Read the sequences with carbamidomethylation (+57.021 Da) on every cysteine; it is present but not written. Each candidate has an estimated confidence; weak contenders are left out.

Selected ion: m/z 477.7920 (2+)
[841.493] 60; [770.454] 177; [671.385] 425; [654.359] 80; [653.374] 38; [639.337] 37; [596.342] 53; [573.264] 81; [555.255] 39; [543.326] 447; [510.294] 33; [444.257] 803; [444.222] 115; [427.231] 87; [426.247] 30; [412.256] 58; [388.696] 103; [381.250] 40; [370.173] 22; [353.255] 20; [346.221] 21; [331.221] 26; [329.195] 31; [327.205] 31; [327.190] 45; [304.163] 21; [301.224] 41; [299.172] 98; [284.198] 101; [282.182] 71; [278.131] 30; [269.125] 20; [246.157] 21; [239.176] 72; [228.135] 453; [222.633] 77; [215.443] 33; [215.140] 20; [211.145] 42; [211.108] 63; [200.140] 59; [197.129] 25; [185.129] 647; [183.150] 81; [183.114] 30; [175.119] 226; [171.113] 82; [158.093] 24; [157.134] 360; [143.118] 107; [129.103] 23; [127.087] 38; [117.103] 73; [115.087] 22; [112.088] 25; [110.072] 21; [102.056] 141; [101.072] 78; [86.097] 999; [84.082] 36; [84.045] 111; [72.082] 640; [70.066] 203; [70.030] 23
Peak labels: y1 +R = 175.12, y2 +A = 246.16, y4 +PT = 444.26, y4++ = 222.63, y5 +V = 543.33, y6 +Q = 671.39, y7 +V = 770.45, y8 +A = 841.49, b2 +LA = 185.13, b3 +V = 284.20, b4 +Q = 412.26, y1-NH3 = 158.09, y3-H2O = 329.20, y4-H2O = 426.25, y4-NH3 = 427.23, y6-H2O = 653.37, y6-NH3 = 654.36, y6-H2O++ = 327.19, a2 = 157.13, internal AV-CO = 143.12, internal AV = 171.11, internal VP = 197.13, internal VQ-CO = 200.14, internal VQ = 228.14, internal AVQ = 299.17, internal VQV = 327.21, imm P = 70.07, imm V = 72.08, imm Q-NH3 = 84.05, imm L/I = 86.10, imm Q = 101.07, imm R-NH3 = 112.09
Proposed peptide: LAVQVPTAR
Conf.: 99%
Modifications: none
Elemental formula: C42H75N13O12
Calculated monoisotopic mass: 953.5658 Da
Precursor mass error: +3.8 ppm
Explained intensity: 82%
Bond coverage: 7 of 8
Neutral mass: 953.569 Da
Peptide ends: one end was not made by the enzyme

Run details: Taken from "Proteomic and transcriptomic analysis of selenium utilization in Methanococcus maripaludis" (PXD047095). The sample analysed here came from Methanococcus maripaludis. Recorded for this sample: strain: JJ (DSM 2067); genome: CP026606; material: cells; medium: McSe medium. Digestion was done with trypsin. Recorded with HCD fragmentation (instrument: Q Exactive).